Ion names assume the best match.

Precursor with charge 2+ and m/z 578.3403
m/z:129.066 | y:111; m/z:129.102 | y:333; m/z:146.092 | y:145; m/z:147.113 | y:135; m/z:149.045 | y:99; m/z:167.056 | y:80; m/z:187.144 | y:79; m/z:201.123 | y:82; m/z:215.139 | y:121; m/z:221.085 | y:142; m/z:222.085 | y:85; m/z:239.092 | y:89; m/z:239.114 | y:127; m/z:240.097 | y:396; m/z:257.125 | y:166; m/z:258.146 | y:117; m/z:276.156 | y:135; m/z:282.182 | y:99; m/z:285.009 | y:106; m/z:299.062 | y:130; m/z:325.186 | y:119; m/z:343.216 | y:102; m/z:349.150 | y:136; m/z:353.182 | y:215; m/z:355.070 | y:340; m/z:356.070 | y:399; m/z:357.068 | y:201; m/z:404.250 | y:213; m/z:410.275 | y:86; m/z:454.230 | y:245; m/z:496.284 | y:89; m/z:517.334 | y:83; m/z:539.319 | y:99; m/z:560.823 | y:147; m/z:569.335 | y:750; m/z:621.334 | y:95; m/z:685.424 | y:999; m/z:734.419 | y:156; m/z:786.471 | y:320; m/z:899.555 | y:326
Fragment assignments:
147.113: y1 +K
276.156: y2 +E
404.250: y3 +K
517.334: y4 +I
685.424: y6 +PA
343.216: y6(2+)
786.471: y7 +T
899.555: y8 +L
257.125: b2 +QQ
129.102: y1-18
258.146: y2-18
239.114: b2-18
240.097: b2-17
353.182: b3-17
454.230: b4-17
621.334: b6-18
734.419: b7-18
496.284: b9-18(2+)
569.335: parent-18(2+)
187.144: int. LT-28
215.139: int. LT
282.182: int. PAI
410.275: int. PAIK
539.319: int. PAIKE
Peptide: QQLTPAIKEK (confidence 99%)
Bonds covered: 7 of 9
Specificity: one end was not made by the enzyme
Order not shown by the fragments: P5-A6

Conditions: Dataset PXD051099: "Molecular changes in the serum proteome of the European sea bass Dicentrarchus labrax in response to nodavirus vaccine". The biological material was derived from Dicentrarchus labrax. Experimental condition: material: blood serum. The protease here was trypsin. Instrument = Orbitrap Exploris 480.